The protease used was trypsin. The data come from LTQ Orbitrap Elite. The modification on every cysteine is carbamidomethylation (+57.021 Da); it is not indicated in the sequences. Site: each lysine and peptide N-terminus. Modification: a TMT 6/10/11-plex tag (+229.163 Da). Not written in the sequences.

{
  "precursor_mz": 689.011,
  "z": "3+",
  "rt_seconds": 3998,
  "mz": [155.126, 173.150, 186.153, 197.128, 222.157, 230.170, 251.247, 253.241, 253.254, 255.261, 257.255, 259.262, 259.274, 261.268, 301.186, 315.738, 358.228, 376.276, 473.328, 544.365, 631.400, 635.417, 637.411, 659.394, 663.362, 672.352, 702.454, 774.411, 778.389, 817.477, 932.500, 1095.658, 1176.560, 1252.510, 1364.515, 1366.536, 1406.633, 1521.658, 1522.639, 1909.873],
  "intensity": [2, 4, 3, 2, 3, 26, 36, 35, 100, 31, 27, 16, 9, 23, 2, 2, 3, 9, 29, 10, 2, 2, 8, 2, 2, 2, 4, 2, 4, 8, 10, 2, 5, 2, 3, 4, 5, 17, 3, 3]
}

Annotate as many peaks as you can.
mz,ion
473.328,y_2
230.170,cleaved tag
1521.658,b_9
544.365,y_3
932.500,b_4
376.276,y_1
817.477,b_3
1406.633,b_8
702.454,b_2
659.394,y_4
774.411,y_5

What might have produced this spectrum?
{"KDDDEDDDDAPK": "firm"}

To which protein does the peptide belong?
Elongation factor 1-gamma (MGAL_10B038562, A0A8B6FH66), residues 249 to 260.

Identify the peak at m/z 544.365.
The identity of the m/z 544.365 peak is y_3: the last 3 residues (APK), charge 1+.

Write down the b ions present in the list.
b2, b3, b4, b8 and b9.

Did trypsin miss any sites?
1 found, after K1.